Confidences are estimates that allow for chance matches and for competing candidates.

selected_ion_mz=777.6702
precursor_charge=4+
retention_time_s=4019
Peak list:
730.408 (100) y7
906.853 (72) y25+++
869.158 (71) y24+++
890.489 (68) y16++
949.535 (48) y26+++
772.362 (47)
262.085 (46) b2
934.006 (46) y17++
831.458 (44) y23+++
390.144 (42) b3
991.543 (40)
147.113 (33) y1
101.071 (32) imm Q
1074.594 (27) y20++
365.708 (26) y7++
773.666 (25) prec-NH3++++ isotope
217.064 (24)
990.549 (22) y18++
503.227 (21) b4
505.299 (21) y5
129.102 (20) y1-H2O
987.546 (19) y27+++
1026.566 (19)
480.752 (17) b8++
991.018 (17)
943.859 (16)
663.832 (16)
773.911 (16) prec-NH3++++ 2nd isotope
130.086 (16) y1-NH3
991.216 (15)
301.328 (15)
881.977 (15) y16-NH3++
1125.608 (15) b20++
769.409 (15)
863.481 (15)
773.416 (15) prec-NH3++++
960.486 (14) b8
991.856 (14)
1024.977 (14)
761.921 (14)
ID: M(ox)NQLLSRTPALSPQRPLTTQQPQSGTLK 90%
Modified residues: oxidation on M1
Formula: C132H227N41O43S
Monoisotopic mass: 3106.6557 Da
Precursor mass error: -1.3 ppm
Backbone bonds with an ion: 13 of 27
Protein match: Synapsin-2 (Syn2, Q64332)
Protein positions: 415-442
Neutral mass: 3106.652 Da
Residues the ladder does not order: S6-T8, P9-A10, P13-Q20, P22-Q23, S24-L27

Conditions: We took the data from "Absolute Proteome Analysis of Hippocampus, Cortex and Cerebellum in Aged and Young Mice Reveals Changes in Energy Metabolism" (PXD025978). organism=Mus musculus. Experimental condition: strain: C57BL/10J; extract: SDS lysate, MED FASP LysC and trypsin digest. Peptides were generated by digestion with trypsin. Fragmentation by HCD; spectra measured on Q Exactive HF.